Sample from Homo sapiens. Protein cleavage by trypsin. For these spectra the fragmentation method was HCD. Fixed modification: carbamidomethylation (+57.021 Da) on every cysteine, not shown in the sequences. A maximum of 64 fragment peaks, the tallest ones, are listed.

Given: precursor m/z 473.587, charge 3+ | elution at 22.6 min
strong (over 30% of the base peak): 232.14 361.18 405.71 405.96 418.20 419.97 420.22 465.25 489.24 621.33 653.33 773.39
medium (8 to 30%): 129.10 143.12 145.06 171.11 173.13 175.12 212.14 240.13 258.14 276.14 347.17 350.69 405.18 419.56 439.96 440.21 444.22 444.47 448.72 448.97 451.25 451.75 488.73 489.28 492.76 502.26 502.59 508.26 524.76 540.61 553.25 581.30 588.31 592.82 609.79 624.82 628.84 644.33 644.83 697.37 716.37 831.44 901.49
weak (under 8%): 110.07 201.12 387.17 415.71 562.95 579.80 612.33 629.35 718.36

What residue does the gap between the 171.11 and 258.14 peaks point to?
Delta = 87.03; match: serine (S) (residue mass 87.03).

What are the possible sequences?
IGSIM(ox)KGGAVAADGR
Probability: 99%
Could also be: none found

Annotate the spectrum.
a(2)+ 143.12
int. GS 145.06
b(2)+ 171.11
int. SI-CO 173.13
y(1)+ 175.12
int. SI 201.12
y(2)+ 232.14
b(3)-H2O+ 240.13
b(3)+ 258.14
int. M(ox)K 276.14
y(3)+ 347.17
int. GSIM(ox) 405.18
y(4)+ 418.20
y(10)++ 451.25
y(5)+ 489.24
b(11)-NH3++ 492.76
y(11)++ 524.76
y(12)++ 581.30
y(6)+ 588.31
y(13)-CH4SO++ 592.82
y(14)-CH4SO++ 621.33
y(13)++ 624.82
y(14)-H2O++ 644.33
y(14)-H2O++ iso1 644.83
y(14)++ 653.33
y(8)+ 716.37
y(9)+ 773.39
b(9)+ 831.44
y(10)+ 901.49

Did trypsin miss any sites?
Total missed: 1 (after K6).